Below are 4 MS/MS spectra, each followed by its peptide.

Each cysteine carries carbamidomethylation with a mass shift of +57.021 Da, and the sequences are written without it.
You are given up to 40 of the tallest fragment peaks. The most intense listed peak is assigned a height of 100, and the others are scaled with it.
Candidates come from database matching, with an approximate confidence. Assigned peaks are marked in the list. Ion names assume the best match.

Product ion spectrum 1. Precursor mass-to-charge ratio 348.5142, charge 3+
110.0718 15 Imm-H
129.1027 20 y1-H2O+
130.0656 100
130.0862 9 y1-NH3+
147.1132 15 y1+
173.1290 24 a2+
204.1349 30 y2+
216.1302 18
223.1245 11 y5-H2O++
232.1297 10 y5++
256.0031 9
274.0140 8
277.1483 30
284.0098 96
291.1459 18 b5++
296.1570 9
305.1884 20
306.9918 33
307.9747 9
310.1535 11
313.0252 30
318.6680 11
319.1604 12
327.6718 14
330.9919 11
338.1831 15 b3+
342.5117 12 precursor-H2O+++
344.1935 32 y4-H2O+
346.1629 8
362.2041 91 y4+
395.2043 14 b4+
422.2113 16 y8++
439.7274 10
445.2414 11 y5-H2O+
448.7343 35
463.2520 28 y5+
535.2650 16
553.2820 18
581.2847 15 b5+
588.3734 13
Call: SLHGWTGTGK (99%)
Matched intensity: 42% | Bonds covered: 7 of 9

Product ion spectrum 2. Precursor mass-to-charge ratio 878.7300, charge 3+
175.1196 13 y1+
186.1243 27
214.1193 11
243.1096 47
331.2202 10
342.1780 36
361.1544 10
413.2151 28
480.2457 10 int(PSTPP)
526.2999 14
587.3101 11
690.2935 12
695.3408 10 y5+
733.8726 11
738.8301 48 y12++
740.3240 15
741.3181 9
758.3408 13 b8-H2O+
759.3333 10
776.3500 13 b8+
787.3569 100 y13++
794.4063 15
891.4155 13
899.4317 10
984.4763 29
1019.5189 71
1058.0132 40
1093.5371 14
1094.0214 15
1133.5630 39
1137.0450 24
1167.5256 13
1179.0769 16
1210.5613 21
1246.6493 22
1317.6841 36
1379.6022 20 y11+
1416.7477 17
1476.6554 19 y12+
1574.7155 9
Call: NTSTDGSLPSTPPPAEEEEDELYR (90%)
Matched intensity: 27% | Bonds covered: 6 of 23

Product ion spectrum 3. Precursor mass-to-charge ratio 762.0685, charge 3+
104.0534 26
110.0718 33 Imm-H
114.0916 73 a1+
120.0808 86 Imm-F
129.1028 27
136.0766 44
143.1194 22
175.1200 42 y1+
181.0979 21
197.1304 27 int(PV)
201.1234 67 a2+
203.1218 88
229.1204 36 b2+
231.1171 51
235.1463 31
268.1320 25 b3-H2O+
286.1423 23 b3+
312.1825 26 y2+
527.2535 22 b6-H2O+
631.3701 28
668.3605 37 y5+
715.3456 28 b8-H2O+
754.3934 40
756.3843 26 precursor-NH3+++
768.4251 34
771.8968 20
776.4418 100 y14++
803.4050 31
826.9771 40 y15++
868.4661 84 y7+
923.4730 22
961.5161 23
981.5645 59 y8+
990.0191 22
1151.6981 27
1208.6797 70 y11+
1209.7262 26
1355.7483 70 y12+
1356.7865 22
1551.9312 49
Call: (ac)-VSGTSASTPVFGGILSLINEHR (90%)
Matched intensity: 60% | Bonds covered: 11 of 21

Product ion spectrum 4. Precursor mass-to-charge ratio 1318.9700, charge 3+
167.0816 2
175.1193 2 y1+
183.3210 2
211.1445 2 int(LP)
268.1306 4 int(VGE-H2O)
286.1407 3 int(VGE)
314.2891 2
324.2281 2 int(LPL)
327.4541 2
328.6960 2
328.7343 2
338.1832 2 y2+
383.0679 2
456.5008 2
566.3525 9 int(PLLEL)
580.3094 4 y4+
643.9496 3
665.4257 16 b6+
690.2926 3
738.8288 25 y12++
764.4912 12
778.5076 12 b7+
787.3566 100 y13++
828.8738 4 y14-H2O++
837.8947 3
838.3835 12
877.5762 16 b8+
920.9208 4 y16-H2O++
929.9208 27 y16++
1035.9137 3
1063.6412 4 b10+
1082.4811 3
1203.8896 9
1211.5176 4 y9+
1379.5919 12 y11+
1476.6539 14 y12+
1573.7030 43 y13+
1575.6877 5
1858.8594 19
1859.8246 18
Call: VLPLLELVGESGNNTSTDGSLPSTPPPAEEEEDELYR (90%)
Matched intensity: 74% | Bonds covered: 12 of 36

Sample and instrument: Sample from Homo sapiens. Fragmentation type: HCD.